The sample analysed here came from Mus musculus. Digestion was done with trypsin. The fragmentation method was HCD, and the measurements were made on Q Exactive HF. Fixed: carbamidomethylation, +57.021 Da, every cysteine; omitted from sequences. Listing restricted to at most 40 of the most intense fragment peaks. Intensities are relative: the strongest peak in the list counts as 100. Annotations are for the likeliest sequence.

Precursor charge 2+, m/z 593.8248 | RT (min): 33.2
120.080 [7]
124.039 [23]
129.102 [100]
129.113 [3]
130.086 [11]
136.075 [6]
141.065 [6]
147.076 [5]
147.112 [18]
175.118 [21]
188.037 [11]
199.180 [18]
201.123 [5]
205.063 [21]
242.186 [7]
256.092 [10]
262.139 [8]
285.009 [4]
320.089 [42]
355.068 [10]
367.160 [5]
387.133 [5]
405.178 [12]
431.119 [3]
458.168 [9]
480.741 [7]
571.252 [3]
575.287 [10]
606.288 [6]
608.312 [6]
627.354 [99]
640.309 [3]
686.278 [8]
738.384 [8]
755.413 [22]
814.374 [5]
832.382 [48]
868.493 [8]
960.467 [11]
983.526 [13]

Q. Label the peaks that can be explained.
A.
- 129.102: y1-H2O+
- 130.086: y1-NH3+
- 147.112: y1+
- 199.180: a2+
- 262.139: y2+
- 387.133: internal-PEC
- 458.168: internal-PECA
- 480.741: y8++
- 571.252: internal-PECAL
- 606.288: y5+
- 686.278: internal-PECALD
- 814.374: y7-H2O+
- 832.382: y7+
- 960.467: y8+

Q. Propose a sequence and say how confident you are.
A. LLKPECALDK
Posterior probability: 99%
Also possible: n/a